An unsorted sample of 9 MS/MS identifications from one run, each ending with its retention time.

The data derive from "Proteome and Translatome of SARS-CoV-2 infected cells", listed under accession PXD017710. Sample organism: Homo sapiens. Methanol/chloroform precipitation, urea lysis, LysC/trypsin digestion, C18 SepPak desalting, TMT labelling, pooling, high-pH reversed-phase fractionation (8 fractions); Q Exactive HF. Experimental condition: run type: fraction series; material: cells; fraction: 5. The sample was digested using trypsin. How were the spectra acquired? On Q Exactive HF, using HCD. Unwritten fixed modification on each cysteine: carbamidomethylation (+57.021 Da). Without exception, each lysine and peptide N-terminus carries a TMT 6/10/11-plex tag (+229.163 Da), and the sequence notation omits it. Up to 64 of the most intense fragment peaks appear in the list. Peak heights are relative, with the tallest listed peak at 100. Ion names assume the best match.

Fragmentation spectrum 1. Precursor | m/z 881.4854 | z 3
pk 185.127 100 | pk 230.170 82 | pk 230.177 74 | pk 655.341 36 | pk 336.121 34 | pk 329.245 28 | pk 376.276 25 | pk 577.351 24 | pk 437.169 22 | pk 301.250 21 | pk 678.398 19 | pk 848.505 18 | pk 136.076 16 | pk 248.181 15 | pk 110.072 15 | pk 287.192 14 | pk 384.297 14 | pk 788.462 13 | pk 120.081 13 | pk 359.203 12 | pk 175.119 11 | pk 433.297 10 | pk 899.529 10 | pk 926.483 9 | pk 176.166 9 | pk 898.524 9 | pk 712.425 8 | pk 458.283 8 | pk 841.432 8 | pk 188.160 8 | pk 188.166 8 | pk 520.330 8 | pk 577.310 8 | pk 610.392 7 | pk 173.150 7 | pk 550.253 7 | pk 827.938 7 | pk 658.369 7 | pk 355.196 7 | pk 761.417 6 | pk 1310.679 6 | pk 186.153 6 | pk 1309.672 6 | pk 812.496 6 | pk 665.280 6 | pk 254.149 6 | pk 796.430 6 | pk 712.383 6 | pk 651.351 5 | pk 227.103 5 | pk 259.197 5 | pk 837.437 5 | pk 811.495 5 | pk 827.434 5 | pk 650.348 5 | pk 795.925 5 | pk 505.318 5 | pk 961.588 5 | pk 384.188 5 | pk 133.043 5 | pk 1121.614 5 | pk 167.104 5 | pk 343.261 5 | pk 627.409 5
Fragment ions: intact tag at 230.170, b(10)^2 at 655.341, y(1) at 376.276, y(4) at 577.351, y(5) at 678.398, y(7) at 848.505, immonium Y at 136.076, b(1) at 287.192, b(6)-NH3 at 788.462, y(2) at 433.297, b(15)^2 at 926.483, b(13)^2 at 841.432, y(3) at 520.330, b(12)^2 at 761.417, b(10) isotope at 1310.679, b(10) at 1309.672, a(1) at 259.197, y(8) at 961.588, immonium C(cam) at 133.043, y(9) at 1121.614
Likeliest peptide: GPPPARPEYDLVCIGLTGSGK - 0.99
Retention time: 93.7 min

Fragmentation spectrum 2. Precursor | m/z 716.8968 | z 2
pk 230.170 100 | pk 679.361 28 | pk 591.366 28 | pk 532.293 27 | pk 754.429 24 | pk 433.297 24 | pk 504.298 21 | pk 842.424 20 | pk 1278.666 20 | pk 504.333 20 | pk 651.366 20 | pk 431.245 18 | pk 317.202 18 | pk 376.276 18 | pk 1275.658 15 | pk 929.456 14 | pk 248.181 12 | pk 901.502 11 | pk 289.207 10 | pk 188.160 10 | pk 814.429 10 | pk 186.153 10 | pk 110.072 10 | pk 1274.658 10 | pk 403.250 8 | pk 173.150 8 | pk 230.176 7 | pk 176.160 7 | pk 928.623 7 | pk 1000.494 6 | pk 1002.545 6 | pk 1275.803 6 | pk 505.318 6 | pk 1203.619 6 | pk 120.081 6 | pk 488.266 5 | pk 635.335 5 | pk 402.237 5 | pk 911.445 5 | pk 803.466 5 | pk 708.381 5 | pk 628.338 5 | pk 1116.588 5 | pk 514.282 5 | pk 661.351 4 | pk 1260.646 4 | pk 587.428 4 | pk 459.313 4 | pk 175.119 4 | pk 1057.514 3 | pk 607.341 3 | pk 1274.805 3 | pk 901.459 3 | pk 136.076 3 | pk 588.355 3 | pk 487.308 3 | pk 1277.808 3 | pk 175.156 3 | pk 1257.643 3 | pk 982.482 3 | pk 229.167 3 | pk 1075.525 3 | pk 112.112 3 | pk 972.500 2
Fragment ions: intact tag at 230.170, b(4) at 679.361, y(4) at 591.366, b(3) at 532.293, y(5) at 754.429, y(2) at 433.297, a(3) at 504.298, b(5) at 842.424, y(3) at 504.333, a(4) at 651.366, b(2) at 431.245, b(1) at 317.202, y(1) at 376.276, b(6) at 929.456, y(6) at 901.502, a(1) at 289.207, a(5) at 814.429, a(2) at 403.250, b(7) at 1000.494, y(7) at 1002.545, immonium F at 120.081, b(6)-H2O at 911.445, parent-NH3^2 at 708.381, y(8) at 1116.588, b(3)-H2O at 514.282, b(4)-H2O at 661.351, b(8) at 1057.514, a(6) at 901.459, immonium Y at 136.076, y(3)-NH3 at 487.308, b(7)-H2O at 982.482, a(7) at 972.500
Likeliest peptide: SNTFYSAGK - 0.99
Retention time: 41.1 min

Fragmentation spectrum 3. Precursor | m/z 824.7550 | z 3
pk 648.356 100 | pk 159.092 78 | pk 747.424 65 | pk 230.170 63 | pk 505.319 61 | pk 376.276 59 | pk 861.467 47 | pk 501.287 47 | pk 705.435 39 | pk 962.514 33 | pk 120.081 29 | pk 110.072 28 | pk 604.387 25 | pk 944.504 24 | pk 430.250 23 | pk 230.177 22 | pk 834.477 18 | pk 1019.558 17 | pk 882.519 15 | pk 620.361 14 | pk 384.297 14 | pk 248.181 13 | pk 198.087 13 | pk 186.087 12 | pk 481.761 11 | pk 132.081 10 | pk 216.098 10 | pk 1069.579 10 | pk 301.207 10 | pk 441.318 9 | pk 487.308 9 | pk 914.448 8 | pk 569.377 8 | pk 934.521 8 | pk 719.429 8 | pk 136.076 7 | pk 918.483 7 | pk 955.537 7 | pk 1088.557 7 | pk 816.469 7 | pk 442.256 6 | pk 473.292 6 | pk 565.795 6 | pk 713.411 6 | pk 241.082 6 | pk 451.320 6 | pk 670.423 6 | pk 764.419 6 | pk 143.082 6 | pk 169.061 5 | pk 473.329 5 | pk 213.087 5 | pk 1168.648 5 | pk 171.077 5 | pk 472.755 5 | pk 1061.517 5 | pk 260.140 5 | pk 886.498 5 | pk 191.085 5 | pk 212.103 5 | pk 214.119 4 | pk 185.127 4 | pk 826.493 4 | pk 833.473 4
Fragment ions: b(4) at 648.356, immonium W at 159.092, b(5) at 747.424, intact tag at 230.170, y(2) at 505.319, y(1) at 376.276, b(6) at 861.467, b(3) at 501.287, y(4) at 705.435, b(7) at 962.514, immonium F at 120.081, y(3) at 604.387, b(7)-H2O at 944.504, b(2) at 430.250, y(5) at 834.477, y(7) at 1019.558, a(4) at 620.361, internal NT-H2O at 198.087, internal GQ at 186.087, internal NT at 216.098, b(1) at 301.207, y(2)-H2O at 487.308, a(7) at 934.521, a(5) at 719.429, y(5)-H2O at 816.469, a(3) at 473.292, internal VN at 214.119, a(6) at 833.473
Likeliest peptide: AEAFVNTWSSMGQETVEK - 0.99
Retention time: 108.7 min

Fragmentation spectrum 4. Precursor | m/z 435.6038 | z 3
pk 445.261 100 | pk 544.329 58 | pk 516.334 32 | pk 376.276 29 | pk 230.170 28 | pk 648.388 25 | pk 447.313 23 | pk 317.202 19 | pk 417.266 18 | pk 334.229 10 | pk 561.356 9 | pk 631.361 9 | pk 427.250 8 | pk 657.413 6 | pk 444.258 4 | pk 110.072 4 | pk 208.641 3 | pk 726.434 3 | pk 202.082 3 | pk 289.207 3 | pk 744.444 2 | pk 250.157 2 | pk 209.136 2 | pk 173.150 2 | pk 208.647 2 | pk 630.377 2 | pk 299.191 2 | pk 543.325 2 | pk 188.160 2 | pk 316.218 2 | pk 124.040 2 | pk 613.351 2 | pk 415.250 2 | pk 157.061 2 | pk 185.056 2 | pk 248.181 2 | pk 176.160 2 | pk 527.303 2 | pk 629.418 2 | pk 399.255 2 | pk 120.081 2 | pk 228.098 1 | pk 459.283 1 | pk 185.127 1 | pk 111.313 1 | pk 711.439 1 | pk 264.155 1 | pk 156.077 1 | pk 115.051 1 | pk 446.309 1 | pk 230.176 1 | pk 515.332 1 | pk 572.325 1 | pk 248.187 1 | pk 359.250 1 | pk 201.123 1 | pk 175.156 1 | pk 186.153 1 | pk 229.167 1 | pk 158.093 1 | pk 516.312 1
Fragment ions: b(2) at 445.261, b(3) at 544.329, a(3) at 516.334, y(1) at 376.276, intact tag at 230.170, y(4) at 648.388, y(2) at 447.313, b(1) at 317.202, a(2) at 417.266, y(3) at 561.356, y(4)-NH3 at 631.361, b(2)-H2O at 427.250, b(4) at 657.413, b(5)-H2O at 726.434, internal SN at 202.082, a(1) at 289.207, b(5) at 744.444, y(4)-H2O at 630.377, b(3)-NH3 at 527.303, a(4) at 629.418, y(1)-NH3 at 359.250, internal IS at 201.123
Likeliest peptide: SQVISNAK - 0.99
Retention time: 29.7 min

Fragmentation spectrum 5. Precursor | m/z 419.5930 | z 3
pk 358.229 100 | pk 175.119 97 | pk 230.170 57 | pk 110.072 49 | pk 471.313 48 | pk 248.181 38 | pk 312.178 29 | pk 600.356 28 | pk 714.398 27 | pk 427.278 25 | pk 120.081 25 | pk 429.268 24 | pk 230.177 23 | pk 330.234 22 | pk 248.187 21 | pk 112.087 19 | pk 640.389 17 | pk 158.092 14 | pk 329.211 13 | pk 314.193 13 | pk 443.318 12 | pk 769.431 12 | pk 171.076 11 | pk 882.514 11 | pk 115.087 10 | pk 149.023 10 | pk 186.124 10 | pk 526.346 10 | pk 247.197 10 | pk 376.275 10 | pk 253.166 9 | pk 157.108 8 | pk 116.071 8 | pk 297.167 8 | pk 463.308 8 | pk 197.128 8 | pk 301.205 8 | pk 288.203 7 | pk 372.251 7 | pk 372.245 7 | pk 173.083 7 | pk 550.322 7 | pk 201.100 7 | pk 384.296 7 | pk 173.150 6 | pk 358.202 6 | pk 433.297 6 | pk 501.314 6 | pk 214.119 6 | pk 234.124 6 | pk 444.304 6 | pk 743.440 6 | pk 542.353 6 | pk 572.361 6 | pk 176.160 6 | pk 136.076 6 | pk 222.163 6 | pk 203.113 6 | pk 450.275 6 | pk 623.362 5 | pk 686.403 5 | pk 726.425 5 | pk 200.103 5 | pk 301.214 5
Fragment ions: b(1) at 358.229, y(1) at 175.119, intact tag at 230.170, b(2) at 471.313, b(3) at 600.356, b(4) at 714.398, y(3)-NH3 at 427.278, a(1) at 330.234, immonium R-NH3 at 112.087, y(5)-NH3 at 640.389, y(1)-NH3 at 158.092, y(5)^2 at 329.211, y(2)-NH3 at 314.193, a(2) at 443.318, y(6)-NH3 at 769.431, y(7)-NH3 at 882.514, internal NV-CO at 186.124, y(4)-NH3 at 526.346, y(1)-H2O at 157.108, internal NV at 214.119, y(3) at 444.304, a(3) at 572.361, y(7)^2 at 450.275, a(4) at 686.403
Likeliest peptide: QIENVLRR - 0.99
Retention time: 35.5 min

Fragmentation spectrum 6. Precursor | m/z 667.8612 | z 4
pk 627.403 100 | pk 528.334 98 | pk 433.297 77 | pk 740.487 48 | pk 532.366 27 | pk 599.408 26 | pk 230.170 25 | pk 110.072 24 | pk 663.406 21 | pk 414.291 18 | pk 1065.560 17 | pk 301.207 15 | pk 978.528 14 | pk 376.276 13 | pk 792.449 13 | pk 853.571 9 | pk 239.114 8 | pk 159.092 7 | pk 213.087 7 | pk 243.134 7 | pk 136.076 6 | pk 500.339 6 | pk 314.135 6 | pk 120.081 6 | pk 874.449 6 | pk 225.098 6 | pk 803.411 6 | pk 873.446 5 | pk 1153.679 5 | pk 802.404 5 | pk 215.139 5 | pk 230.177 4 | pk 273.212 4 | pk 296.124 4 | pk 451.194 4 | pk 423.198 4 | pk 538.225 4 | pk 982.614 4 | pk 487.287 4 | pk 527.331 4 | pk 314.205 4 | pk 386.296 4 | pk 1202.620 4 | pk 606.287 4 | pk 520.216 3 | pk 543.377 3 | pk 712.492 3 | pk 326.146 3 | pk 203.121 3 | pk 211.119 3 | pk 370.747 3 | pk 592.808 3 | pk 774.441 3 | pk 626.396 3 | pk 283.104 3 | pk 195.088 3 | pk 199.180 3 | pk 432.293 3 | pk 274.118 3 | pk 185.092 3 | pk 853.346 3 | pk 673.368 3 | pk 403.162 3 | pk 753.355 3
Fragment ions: b(4) at 627.403, b(3) at 528.334, y(2) at 433.297, b(5) at 740.487, y(3) at 532.366, a(4) at 599.408, intact tag at 230.170, immonium H at 110.072, y(4) at 663.406, b(2) at 414.291, y(7) at 1065.560, b(1) at 301.207, y(6) at 978.528, y(1) at 376.276, y(5) at 792.449, b(6) at 853.571, internal TH at 239.114, immonium W at 159.092, internal PD at 213.087, internal LE at 243.134, a(3) at 500.339, internal PDT at 314.135, internal HS at 225.098, b(9) at 1153.679, internal LE-CO at 215.139, a(1) at 273.212, internal PDT-H2O at 296.124, internal PDTH at 451.194, internal PDTHS at 538.225, b(7) at 982.614, a(2) at 386.296, y(8) at 1202.620, a(5) at 712.492, internal THS at 326.146, internal TH-CO at 211.119, y(8)-H2O^2 at 592.808, y(5)-H2O at 774.441, internal SW at 274.118, internal PD-CO at 185.092, internal SWE at 403.162
Likeliest peptide: AINVLLEGNPDTHSWEMVGK - 0.99
Retention time: 114.9 min

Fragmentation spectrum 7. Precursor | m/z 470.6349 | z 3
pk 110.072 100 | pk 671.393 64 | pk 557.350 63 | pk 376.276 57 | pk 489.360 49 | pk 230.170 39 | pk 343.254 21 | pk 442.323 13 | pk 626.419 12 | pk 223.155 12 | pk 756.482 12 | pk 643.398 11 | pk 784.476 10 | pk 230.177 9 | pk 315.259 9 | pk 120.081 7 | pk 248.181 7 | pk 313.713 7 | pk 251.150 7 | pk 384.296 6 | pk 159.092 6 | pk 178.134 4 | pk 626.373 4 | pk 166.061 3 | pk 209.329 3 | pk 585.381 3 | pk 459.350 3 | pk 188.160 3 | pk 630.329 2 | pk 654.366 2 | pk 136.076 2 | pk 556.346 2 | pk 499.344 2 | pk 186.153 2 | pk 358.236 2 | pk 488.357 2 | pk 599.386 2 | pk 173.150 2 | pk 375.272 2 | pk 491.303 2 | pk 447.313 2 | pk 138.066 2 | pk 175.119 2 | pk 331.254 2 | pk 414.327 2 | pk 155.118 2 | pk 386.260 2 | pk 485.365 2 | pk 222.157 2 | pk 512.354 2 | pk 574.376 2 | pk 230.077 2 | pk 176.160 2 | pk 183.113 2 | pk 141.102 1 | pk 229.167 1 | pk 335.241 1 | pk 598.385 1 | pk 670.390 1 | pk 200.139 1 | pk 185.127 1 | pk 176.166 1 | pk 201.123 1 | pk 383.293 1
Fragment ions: immonium H at 110.072, b(4) at 671.393, b(3) at 557.350, y(1) at 376.276, y(2) at 489.360, intact tag at 230.170, b(1) at 343.254, b(2) at 442.323, y(3) at 626.419, internal IH-CO at 223.155, a(5) at 756.482, a(4) at 643.398, b(5) at 784.476, a(1) at 315.259, y(3)^2 at 313.713, internal IH at 251.150, b(4)-NH3 at 654.366, a(2) at 414.327, internal DN at 230.077
Likeliest peptide: LVDNIHIK - 0.99
Retention time: 65.6 min

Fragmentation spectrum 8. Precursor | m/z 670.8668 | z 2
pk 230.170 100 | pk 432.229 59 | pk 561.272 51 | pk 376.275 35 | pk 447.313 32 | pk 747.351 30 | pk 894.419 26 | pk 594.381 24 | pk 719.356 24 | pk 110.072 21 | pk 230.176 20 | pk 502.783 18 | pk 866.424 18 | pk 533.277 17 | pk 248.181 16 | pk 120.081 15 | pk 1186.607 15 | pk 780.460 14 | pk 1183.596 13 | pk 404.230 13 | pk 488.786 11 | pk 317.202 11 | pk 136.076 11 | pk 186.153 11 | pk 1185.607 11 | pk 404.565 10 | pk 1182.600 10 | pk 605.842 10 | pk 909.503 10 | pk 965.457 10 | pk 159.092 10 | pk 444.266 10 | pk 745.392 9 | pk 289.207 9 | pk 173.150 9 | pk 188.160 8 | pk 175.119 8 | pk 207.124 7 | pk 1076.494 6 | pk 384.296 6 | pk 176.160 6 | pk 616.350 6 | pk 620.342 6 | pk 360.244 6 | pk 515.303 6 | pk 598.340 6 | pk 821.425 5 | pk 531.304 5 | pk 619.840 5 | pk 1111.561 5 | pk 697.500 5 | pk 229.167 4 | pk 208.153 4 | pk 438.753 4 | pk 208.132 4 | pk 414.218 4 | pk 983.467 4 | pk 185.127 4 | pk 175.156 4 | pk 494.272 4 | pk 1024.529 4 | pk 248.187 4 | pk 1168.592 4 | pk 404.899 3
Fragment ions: intact tag at 230.170, b(2) at 432.229, b(3) at 561.272, y(1) at 376.275, y(2) at 447.313, b(4) at 747.351, b(5) at 894.419, y(3) at 594.381, a(4) at 719.356, a(5) at 866.424, a(3) at 533.277, immonium F at 120.081, y(4) at 780.460, a(2) at 404.230, b(1) at 317.202, y(5) at 909.503, b(6) at 965.457, immonium W at 159.092, a(1) at 289.207, b(2)-H2O at 414.218, y(6) at 1024.529
Likeliest peptide: SDEWFAK - 0.99
Retention time: 69.2 min

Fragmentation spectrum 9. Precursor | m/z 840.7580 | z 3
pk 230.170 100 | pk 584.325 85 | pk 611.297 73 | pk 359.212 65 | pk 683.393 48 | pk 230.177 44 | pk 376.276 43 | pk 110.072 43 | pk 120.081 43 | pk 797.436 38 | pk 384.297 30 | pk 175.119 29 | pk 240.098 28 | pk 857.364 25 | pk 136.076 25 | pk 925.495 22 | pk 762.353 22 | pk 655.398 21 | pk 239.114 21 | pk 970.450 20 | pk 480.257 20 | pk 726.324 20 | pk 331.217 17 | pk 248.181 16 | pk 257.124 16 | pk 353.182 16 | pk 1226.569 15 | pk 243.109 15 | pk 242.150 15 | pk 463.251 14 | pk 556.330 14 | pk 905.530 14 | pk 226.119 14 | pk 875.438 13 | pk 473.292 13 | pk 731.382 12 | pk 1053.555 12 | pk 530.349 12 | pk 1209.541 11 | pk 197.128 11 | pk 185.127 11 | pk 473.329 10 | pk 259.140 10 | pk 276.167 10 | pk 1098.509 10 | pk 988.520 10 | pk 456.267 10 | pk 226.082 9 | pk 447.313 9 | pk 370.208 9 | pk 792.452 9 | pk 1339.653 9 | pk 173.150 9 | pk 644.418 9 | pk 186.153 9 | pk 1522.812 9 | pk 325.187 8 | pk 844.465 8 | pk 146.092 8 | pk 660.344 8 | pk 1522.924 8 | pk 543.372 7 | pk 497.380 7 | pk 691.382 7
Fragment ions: intact tag at 230.170, b(3) at 584.325, y(5) at 611.297, b(1) at 359.212, b(4) at 683.393, immonium F at 120.081, b(5) at 797.436, y(1) at 175.119, y(7) at 857.364, b(6) at 925.495, a(4) at 655.398, y(8) at 970.450, y(4) at 480.257, y(6) at 726.324, a(1) at 331.217, internal QQ at 257.124, y(10) at 1226.569, internal NQ at 243.109, internal QL at 242.150, a(3) at 556.330, internal PQ at 226.119, b(7) at 1053.555, y(10)-NH3 at 1209.541, y(2)-NH3 at 259.140, y(2) at 276.167, y(9) at 1098.509, b(2) at 456.267, internal QQL at 370.208, y(11) at 1339.653, internal PQV at 325.187
Likeliest peptide: EPQVNQQQLQQLMDMGFTR - 0.99
Retention time: 124.3 min